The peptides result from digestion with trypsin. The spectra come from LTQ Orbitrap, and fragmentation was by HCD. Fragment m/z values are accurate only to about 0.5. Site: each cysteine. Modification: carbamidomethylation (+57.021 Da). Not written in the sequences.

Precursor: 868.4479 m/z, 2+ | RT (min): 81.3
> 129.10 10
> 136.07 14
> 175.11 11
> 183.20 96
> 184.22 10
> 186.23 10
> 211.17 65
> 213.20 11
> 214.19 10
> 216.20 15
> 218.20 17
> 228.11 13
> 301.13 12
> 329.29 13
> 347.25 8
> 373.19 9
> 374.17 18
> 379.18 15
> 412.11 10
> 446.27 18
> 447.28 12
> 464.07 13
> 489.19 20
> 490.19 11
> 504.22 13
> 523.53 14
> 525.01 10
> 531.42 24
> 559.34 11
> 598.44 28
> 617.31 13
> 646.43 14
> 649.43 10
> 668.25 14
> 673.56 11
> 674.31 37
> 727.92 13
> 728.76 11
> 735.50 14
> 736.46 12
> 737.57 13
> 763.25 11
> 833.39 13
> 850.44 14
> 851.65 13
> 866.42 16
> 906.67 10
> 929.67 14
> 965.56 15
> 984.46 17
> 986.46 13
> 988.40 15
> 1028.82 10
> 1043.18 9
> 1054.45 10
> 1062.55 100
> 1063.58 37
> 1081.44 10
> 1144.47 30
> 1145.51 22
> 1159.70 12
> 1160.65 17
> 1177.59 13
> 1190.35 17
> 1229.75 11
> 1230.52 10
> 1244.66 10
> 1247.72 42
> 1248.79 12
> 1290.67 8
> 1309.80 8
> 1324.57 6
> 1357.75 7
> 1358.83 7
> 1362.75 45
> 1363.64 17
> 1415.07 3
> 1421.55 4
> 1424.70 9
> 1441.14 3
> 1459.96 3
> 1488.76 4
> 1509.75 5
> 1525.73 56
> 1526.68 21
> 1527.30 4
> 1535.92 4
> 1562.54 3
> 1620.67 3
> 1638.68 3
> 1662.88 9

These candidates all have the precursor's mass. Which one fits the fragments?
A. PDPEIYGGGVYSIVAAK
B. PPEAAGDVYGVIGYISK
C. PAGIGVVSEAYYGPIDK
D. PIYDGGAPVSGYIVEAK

Option D: PIYDGGAPVSGYIVEAK.

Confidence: 0.99
What each peak is: [(218.20, "y2"), (347.25, "y3"), (446.27, "y4"), (559.34, "y5"), (866.42, "y8"), (965.56, "y9"), (1062.55, "y10"), (1247.72, "y13"), (1362.75, "y14"), (1525.73, "y15"), (1638.68, "y16"), (211.17, "b2"), (374.17, "b3"), (489.19, "b4"), (674.31, "b7"), (1177.59, "b12"), (1290.67, "b13"), (129.10, "y1-H2O"), (183.20, "a2"), (986.46, "a11"), (136.07, "imm(Y)"), (1063.58, "y10 iso1"), (1248.79, "y13 iso1"), (1363.64, "y14 iso1"), (1526.68, "y15 iso1")]